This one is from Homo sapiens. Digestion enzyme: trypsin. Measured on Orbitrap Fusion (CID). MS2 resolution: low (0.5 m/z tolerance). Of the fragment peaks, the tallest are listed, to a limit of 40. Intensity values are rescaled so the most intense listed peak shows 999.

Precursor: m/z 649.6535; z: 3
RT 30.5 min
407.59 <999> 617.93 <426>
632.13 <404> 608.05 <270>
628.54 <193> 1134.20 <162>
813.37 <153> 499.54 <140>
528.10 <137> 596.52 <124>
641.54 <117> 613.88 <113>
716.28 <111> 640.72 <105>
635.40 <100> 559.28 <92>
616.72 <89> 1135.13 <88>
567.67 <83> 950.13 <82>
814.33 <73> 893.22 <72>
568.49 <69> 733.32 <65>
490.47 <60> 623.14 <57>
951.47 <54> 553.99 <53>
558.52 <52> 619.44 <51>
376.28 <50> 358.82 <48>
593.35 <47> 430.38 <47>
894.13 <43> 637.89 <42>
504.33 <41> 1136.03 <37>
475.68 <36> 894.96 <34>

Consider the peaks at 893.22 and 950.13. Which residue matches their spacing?
The gap comes to 56.91. The residue that fits is glycine (G), residue mass 57.02.

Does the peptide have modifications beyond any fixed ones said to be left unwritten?
Yes. Reportable: a TMT 6/10/11-plex tag on the N-terminus, carbamidomethylation on C2, carbamidomethylation on C6 and a TMT 6/10/11-plex tag on K14.

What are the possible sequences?
(tmt)-SC(cam)QGAC(cam)GPSPPDQK(tmt)
Confidence in the match: secure

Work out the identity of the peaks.
mz,ion
358.82,y4++
376.28,y1
407.59,y5++
475.68,b7++
499.54,y7++
504.33,y2
528.10,y8++
567.67,b9++
608.05,y9++
616.72,b10++
716.28,y4
733.32,b5
813.37,y5
814.33,y5 isotope
893.22,b6
894.13,b6 isotope
950.13,b7
1134.20,b9
1135.13,b9 isotope